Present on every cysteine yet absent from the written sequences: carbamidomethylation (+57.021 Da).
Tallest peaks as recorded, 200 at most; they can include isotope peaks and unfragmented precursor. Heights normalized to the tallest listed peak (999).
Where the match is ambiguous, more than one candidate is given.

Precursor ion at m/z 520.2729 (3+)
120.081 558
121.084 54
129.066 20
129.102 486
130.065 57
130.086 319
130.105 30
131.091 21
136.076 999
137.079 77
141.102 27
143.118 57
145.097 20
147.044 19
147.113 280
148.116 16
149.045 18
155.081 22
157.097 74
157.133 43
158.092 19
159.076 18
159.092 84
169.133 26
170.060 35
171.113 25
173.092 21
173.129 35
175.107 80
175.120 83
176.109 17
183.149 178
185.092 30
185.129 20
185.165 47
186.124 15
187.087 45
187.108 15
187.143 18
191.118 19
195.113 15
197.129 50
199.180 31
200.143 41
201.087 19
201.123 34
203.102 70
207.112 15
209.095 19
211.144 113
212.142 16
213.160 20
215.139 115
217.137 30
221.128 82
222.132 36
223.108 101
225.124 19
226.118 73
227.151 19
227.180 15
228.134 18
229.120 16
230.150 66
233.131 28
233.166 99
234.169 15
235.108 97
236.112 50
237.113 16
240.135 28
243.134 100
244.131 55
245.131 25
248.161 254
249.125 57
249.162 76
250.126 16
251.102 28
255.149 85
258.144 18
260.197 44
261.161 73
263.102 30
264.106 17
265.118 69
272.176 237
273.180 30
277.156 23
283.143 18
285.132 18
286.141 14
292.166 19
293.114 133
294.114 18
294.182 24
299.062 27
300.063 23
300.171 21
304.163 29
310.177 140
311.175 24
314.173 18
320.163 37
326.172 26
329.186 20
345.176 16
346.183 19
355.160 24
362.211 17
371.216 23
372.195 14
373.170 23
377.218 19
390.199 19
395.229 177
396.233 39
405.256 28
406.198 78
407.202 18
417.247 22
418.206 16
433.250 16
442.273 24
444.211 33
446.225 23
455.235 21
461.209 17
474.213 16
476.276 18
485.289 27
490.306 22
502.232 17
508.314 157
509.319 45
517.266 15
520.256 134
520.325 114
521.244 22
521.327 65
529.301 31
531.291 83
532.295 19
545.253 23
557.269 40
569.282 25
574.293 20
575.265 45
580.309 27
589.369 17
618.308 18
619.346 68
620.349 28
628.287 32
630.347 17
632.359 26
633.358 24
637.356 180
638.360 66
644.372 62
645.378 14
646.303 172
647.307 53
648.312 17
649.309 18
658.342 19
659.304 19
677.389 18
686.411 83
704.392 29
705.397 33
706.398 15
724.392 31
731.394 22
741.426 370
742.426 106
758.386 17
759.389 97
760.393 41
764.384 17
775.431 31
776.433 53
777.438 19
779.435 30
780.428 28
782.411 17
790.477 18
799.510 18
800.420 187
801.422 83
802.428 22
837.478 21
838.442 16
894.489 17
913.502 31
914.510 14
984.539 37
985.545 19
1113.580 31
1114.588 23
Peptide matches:
1. TTDKEALYELFTK (99%)
Monoisotopic mass: 1557.7926 Da | Precursor mass error: +2.7 ppm | Bond coverage: 10 of 12 | Neutral mass: 1557.797 Da
Labelled peaks:
120.081 → F immonium
121.084 → F immonium M+1
129.102 → y1-H2O
130.086 → y1-NH3
130.105 → y1-H2O M+1
131.091 → y1-NH3 M+1
136.076 → Y immonium
137.079 → Y immonium M+1
147.113 → y1
148.116 → y1 M+1
157.133 → int AL-CO
173.092 → int EA-CO
175.107 → a2
176.109 → a2 M+1
185.092 → b2-H2O
185.129 → int AL
201.087 → int EA
203.102 → b2
215.139 → int EL-CO
221.128 → int FT-CO
225.124 → int EL-H2O
230.150 → y2-H2O
233.166 → int LF-CO
234.169 → int LF-CO M+1
240.135 → int KE-H2O
243.134 → int EL
244.131 → int DK
248.161 → y2
249.125 → int FT
249.162 → int LY-CO
250.126 → int FT M+1
258.144 → int KE
261.161 → int LF
265.118 → int YE-CO
277.156 → int LY
293.114 → int YE
310.177 → y5-H2O++
314.173 → int EAL
345.176 → int TDK
355.160 → int DKE-H2O
373.170 → int DKE
377.218 → y3-H2O
390.199 → int ELF
395.229 → y3
396.233 → y3 M+1
406.198 → int LYE
407.202 → int LYE M+1
444.211 → int DKEA
446.225 → b4
490.306 → y4-H2O
508.314 → y4
509.319 → y4 M+1
575.265 → b5
618.308 → a6
619.346 → y5-H2O
620.349 → y5-H2O M+1
637.356 → y5
638.360 → y5 M+1
646.303 → b6
647.307 → b6 M+1
648.312 → b6 M+2
731.394 → a7
759.389 → b7
760.393 → b7 M+1
782.411 → y6-H2O
800.420 → y6
801.422 → y6 M+1
802.428 → y6 M+2
913.502 → y7
914.510 → y7 M+1
984.539 → y8
985.545 → y8 M+1
1113.580 → y9
1114.588 → y9 M+1

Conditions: The proteins had been digested by trypsin. Run on Q Exactive HF, fragmented with HCD.